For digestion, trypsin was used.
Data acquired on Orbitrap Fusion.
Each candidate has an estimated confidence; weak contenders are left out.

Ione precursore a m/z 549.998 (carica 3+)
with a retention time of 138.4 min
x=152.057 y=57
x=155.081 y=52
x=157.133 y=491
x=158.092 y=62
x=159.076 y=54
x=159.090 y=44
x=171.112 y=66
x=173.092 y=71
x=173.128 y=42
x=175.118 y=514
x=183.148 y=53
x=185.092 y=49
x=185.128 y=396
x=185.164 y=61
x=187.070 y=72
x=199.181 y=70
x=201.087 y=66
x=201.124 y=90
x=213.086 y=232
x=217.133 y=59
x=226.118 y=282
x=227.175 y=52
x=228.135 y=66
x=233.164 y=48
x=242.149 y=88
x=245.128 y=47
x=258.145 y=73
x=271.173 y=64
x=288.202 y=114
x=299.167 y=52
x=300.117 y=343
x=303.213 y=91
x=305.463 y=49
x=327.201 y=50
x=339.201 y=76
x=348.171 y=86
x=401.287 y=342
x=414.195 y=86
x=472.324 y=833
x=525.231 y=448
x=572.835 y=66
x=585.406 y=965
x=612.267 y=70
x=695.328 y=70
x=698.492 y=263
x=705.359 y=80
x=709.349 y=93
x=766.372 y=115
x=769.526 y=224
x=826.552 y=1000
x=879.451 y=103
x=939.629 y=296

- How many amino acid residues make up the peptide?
  It contains 16 residues.

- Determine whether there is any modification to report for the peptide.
  No.

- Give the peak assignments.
  y1+ 175.118
y2+ 288.202
y3+ 401.287
y4+ 472.324
y5+ 585.406
y6+ 698.492
y7+ 769.526
y8+ 826.552
y9+ 939.629
b2+ 185.128
b7+ 709.349
b9+ 879.451
y1-NH3+ 158.092
y2-NH3+ 271.173
a2+ 157.133
internal IG 171.112
internal SP 185.092
internal IL-CO 199.181
internal PD 213.086
internal PQ 226.118
internal IL 227.175
internal QI 242.149
internal PDS 300.117
internal PQI 339.201
internal PDSPQ 525.231

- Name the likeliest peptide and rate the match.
  IAPDSPQIGAILALIR (0.99)

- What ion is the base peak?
  m/z 826.552 is y8+: the last 8 residues (GAILALIR), charge 1+.

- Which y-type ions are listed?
  y1, y2, y3, y4, y5, y6, y7, y8 and y9.